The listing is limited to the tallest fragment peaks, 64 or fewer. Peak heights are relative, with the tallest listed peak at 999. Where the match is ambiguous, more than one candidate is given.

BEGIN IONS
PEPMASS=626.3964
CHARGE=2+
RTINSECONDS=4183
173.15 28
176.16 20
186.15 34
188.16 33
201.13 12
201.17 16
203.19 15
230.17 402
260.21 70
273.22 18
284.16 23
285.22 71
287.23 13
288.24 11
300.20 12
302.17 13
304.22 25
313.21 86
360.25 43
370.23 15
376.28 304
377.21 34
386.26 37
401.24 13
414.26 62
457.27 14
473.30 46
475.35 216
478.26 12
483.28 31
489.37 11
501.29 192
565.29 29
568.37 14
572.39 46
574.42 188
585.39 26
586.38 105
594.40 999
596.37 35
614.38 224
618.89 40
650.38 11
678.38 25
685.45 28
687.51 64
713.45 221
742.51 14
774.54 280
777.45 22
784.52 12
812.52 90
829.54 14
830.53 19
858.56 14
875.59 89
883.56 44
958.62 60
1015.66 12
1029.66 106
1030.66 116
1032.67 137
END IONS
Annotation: 376.28 -> y1, 475.35 -> y2, 574.42 -> y3, 687.51 -> y4, 774.54 -> y5, 875.59 -> y6, 377.21 -> b1, 478.26 -> b2, 565.29 -> b3, 678.38 -> b4, 777.45 -> b5, 858.56 -> y6-NH3, 414.26 -> b2-CH4SO, 501.29 -> b3-CH4SO, 614.38 -> b4-CH4SO, 713.45 -> b5-CH4SO, 812.52 -> b6-CH4SO, 650.38 -> a4, 594.40 -> prec-CH4SO++, 284.16 -> int. TSI-H2O, 300.20 -> int. SIV, 302.17 -> int. TSI, 401.24 -> int. TSIV, 230.17 -> cleaved tag
Interpretation: (tmt)-M(ox)TSIVVK(tmt)
ID confidence: 0.99
Modifications: a TMT 6/10/11-plex tag on the N-terminus, oxidation on M1 and a TMT 6/10/11-plex tag on K7 | Elemental formula: C50[13C]8H104N10[15N]2O15S | Matched intensity: 71% | Backbone bonds with an ion: 6 of 6 | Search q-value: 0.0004 | Organism: Desulfitobacterium hafniense | Peptide ends: one end was not made by the enzyme

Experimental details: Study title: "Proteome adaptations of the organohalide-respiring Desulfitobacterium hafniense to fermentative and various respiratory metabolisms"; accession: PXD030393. Species: Desulfitobacterium hafniense DCB-2. Sample conditions: strain: DCB-2; material: cells; extract: OFF-Gel peptide fraction; fraction: 12. Digestion enzyme: trypsin. MS instrument: Orbitrap Fusion Lumos | fragmentation: HCD.